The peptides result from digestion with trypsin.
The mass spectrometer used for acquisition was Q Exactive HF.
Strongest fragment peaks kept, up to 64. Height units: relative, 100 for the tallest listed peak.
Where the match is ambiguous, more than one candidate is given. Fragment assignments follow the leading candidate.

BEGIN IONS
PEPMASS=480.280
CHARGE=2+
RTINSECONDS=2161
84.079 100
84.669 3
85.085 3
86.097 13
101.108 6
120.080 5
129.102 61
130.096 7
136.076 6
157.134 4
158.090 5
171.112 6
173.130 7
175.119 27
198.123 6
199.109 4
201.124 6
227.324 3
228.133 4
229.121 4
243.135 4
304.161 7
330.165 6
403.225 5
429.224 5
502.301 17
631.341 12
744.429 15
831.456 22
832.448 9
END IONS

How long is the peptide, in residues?
It has 8 residues.

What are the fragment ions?
y1 +R	175.12
y2 +E	304.16
y4 +VV	502.30
y5 +E	631.34
y6 +L	744.43
y7 +S	831.46
y1-17	158.09
b2-18	198.12
b2-17	199.11
a1	101.11
internal SLE	330.17
imm(L/I)	86.10

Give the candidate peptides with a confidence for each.
#1 KSLEVVER	0.99